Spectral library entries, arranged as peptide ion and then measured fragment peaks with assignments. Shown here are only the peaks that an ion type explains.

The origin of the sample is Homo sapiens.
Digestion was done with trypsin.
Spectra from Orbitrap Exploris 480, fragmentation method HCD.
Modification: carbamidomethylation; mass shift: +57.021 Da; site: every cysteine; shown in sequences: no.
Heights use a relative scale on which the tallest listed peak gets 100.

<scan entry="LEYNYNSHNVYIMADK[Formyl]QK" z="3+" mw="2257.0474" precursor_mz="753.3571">
<MZ>136.08 147.11 215.14 243.13 258.14 275.17 278.11 431.26 546.29 568.24 617.32 748.36 788.38 861.44 869.91 870.41 926.93 999.96 1008.47 1024.51 1064.49 1072.98 1123.58 1135.47 1234.53 1237.62 1374.69 1397.59</MZ>
<int>77 7 100 91 9 9 15 20 17 8 45 67 9 40 13 15 18 10 43 45 11 10 11 9 11 16 9 8</int>
<ion>"Y immonium" "y1" "a2" "b2" "y2-NH3" "y2" "internal YN" "y3" "y4" "b9 2+" "y5" "y6" "y13 2+" "y7" "y14 2+" "y14 2+ 13C" "y15 2+" "y16-NH3 2+" "y16 2+" "y8" "y17-NH3 2+" "y17 2+" "y9" "b9" "b10" "y10" "y11" "b11"</ion>
</scan>
Certainty: 0.90